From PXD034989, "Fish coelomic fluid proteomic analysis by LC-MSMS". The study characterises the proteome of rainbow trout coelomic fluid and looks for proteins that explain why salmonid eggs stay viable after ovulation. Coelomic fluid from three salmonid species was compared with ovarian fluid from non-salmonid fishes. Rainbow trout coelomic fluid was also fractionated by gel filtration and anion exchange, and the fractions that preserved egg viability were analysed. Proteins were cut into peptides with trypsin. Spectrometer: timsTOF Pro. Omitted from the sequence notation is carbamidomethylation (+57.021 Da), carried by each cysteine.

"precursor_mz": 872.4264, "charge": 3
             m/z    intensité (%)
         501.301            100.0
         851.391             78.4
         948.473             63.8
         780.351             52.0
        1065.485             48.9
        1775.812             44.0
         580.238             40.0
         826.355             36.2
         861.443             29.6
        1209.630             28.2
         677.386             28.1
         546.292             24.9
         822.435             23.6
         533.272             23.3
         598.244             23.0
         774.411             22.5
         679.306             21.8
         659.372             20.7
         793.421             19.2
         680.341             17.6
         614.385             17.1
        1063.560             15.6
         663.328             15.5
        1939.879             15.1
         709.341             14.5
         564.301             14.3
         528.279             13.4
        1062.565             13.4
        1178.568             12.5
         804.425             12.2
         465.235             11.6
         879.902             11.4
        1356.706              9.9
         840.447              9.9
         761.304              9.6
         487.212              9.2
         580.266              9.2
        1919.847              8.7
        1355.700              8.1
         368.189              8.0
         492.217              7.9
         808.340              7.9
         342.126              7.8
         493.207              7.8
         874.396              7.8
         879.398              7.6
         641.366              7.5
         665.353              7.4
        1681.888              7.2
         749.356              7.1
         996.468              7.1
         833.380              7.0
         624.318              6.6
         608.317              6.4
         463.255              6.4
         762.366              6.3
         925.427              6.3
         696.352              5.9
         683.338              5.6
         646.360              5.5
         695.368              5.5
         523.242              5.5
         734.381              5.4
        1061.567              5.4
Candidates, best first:
#1 YTLSVLYPDEAGQLDVATVSCDAK - very likely
Modified residues: only the fixed ones; Calculated monoisotopic mass: 2614.2472 Da; Precursor error: +3.9 ppm; Measured neutral mass: 2614.257 Da; Stretches of unproven order: Y1-S4, P8-Q13, D15-V16, C21-K24
Interpreted peaks:
493.21	y4
580.24	y5
679.31	y6
780.35	y7
851.39	y8
1065.49	y10
1178.57	y11
1775.81	y17
465.24	b4
564.30	b5
677.39	b6
840.45	b7
833.38	y8-H2O
879.40	y17-H2O++
879.90	y17-NH3++
546.29	b5-H2O
659.37	b6-H2O
822.44	b7-H2O
342.13	internal-PDE
463.26	internal-SVLY
598.24	internal-PDEAGQ
Further peaks fit a co-eluting peptide: AVSQFFLSSCIPGISK [z=2] - y5 501.30, b5 533.27, y6 614.39, b6 680.34, y7 774.41, b7 793.42, y8 861.44, y10 1061.57, y12 1355.70